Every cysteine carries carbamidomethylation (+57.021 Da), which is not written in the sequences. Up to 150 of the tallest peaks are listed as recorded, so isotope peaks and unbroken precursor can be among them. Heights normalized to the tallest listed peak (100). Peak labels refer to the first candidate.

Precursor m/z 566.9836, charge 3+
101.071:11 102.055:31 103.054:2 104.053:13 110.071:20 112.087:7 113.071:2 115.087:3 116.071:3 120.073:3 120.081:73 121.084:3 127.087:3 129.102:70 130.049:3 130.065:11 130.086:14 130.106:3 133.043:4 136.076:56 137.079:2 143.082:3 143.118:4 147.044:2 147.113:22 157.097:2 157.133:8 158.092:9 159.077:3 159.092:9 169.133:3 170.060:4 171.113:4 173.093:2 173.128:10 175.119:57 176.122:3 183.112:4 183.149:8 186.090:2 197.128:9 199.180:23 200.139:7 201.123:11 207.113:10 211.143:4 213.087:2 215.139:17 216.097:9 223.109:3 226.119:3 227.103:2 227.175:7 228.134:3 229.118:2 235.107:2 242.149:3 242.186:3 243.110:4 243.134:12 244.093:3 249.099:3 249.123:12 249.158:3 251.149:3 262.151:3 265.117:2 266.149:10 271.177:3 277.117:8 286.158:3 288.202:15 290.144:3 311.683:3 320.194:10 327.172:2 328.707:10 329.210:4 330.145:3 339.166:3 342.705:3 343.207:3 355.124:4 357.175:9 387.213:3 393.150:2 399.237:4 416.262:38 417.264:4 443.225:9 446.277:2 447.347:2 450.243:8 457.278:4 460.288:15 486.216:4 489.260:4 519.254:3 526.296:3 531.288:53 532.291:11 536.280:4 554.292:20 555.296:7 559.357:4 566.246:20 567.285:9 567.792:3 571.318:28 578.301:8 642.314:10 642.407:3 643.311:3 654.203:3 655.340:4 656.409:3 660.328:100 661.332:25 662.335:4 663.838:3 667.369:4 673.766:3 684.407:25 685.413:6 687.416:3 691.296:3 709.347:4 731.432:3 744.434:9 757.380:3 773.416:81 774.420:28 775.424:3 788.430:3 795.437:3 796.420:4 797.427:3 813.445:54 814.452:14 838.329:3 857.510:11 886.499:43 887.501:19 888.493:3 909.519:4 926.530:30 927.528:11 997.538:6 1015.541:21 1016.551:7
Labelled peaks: 660.328 -> y5; 773.416 -> y6; 175.119 -> y1; 813.445 -> b7; 531.288 -> y4; 886.499 -> y7; 416.262 -> y3; 102.055 -> Imm-E; 926.530 -> b8; 571.318 -> b5; 774.420 -> y6+i; 684.407 -> b6; 661.332 -> y5+i; 199.180 -> int. IL-CO; 1015.541 -> y8; 554.292 -> b5-NH3; 887.501 -> y7+i; 215.139 -> int. IE-CO; 288.202 -> y2; 814.452 -> b7+i; 243.134 -> int. IE; 101.071 -> Imm-Q; 201.123 -> int. LS; 927.528 -> b8+i; 532.291 -> y4+i; 642.314 -> y5-H2O; 173.128 -> int. LS-CO; 266.149 -> y4²⁺; 158.092 -> y1-NH3; 443.225 -> int. LSQN; 357.175 -> int. NIE; 216.097 -> int. SQ; 112.087 -> Imm-R-NH3; 200.139 -> int. NI-CO; 227.175 -> int. IL; 1016.551 -> y8+i; 555.296 -> b5-NH3+i; 685.413 -> b6+i; 997.538 -> y8-H2O; 796.420 -> b7-NH3; 457.278 -> b4; 183.112 -> int. LS-H2O; 399.237 -> y3-NH3; 662.335 -> y5+2i; 486.216 -> int. LEDQ; 417.264 -> y3+i; 243.110 -> int. QN; 387.213 -> y6²⁺; 775.424 -> y6+2i; 795.437 -> b7-H2O; 242.186 -> b2; 228.134 -> int. NI; 339.166 -> int. NIE-H2O; 244.093 -> int. DQ; 656.409 -> a6; 797.427 -> b7-NH3+i; 271.177 -> y2-NH3; 342.705 -> b6²⁺; 176.122 -> y1+i; 242.149 -> int. QI
Proposed sequence: KLSQNIEILEDQIR - 0.99
Mods: none; Molecular formula: C73H127N21O25; Theoretical neutral mass: 1697.9312 Da; Intensity explained: 60%; Bonds covered: 11 of 13; Source protein: Protein FAM81B (FAM81B, Q96LP2); Protein's organism: Homo sapiens; Precursor neutral mass: 1697.929 Da; Residues whose order the peaks leave open: K1-L2, S3-Q4

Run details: The sample derives from Homo sapiens. The sample: material: ejaculated spermatozoa. The protease used was trypsin. Fragmented using HCD.